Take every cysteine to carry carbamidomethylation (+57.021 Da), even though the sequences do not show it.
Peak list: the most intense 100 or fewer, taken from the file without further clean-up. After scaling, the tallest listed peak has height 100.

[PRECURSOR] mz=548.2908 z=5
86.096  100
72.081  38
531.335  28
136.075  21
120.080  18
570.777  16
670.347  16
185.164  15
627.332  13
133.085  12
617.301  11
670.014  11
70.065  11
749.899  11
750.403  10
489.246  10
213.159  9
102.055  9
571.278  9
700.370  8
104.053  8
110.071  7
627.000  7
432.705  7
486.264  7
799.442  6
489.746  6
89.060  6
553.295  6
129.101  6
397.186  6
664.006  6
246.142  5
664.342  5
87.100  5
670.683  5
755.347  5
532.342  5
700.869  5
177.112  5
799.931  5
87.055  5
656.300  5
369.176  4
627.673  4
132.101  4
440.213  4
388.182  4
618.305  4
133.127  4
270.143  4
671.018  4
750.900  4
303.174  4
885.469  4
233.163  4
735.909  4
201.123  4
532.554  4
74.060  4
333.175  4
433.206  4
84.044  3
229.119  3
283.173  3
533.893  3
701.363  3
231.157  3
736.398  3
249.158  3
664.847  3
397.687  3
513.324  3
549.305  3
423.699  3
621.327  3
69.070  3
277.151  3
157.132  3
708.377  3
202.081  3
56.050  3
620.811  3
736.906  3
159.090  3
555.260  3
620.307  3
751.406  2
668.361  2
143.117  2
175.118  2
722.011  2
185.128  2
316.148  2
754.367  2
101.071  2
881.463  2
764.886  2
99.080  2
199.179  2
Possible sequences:
1. LRSEMIEAIREAVVYLAHTHDGAR: near certain
Chemical formula: C118H193N37O36S | Mass error: +1.7 ppm | Species: Homo sapiens
Matched peaks:
72.081  V immonium
74.060  T immonium
84.044  E-H2O immonium
86.096  L/I immonium
87.100  L/I immonium iso1
102.055  E immonium
104.053  M immonium
110.071  H immonium
136.075  Y immonium
157.132  internal-AI-CO
175.118  y1
185.128  internal-AI
249.158  internal-YL-CO
277.151  internal-YL
303.174  y3
388.182  y7-H2O^2
397.186  y7^2
397.687  y7^2 iso1
423.699  y8-H2O^2
432.705  y8^2
433.206  y8^2 iso1
486.264  b4
489.246  y9^2
489.746  y9^2 iso1
555.260  y5
570.777  y10^2
571.278  y10^2 iso1
617.301  b5
618.305  b5 iso1
620.307  y11^2
620.811  y11^2 iso1
627.000  y17^3
627.332  y17^3 iso1
656.300  y6
670.014  y18^3
670.347  y18^3 iso1
670.683  y18^3 iso2
671.018  y18^3 iso3
700.370  b12^2
700.869  b12^2 iso1
749.899  b13^2
750.403  b13^2 iso1
750.900  b13^2 iso2
751.406  b13^2 iso3
799.442  b14^2

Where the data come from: This sample is of Homo sapiens origin. Digested with trypsin. Note that fragmentation was by HCD.